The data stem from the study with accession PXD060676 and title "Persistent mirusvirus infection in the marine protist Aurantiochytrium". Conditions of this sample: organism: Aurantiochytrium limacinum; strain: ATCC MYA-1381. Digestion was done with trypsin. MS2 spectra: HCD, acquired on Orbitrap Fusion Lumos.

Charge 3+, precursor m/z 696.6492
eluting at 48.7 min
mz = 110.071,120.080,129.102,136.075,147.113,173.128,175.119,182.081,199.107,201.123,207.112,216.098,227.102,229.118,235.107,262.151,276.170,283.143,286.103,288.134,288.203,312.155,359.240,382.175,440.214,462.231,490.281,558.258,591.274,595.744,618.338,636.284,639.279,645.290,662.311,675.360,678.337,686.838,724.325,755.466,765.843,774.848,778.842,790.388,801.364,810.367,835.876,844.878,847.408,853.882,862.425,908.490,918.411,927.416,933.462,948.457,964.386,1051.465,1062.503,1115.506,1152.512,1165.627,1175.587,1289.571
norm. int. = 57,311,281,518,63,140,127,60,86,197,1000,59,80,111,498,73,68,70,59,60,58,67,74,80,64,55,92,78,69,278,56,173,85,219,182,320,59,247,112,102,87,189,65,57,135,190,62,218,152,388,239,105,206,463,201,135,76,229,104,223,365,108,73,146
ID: AYFSATSAHTCTGDGGAMALR
Confidence: near certain
Modified residues: none; Calculated mass: 2086.9201 Da; Precursor mass error: +2.7 ppm; Backbone bonds with an ion: 17 of 20; Measured neutral mass: 2086.926 Da; Stretches of unproven order: A1-Y2, S7-A8, G16-A17
Matched peaks: y1 175.119 | y2 288.203 | y3 359.240 | y4 490.281 | y6 618.338 | y7 675.360 | y8 790.388 | y9 847.408 | y10 948.457 | y11 1051.465 | y12 1152.512 | y13 1289.571 | y13²⁺ 645.290 | y15²⁺ 724.325 | y16²⁺ 774.848 | y17²⁺ 810.367 | y18²⁺ 853.882 | y19²⁺ 927.416 | b2 235.107 | b3 382.175 | y13-H2O²⁺ 636.284 | y16-H2O²⁺ 765.843 | y17-H2O²⁺ 801.364 | y18-H2O²⁺ 844.878 | b9-H2O 918.411 | a2 207.112 | imm. H 110.071 | imm. F 120.080 | imm. Y 136.075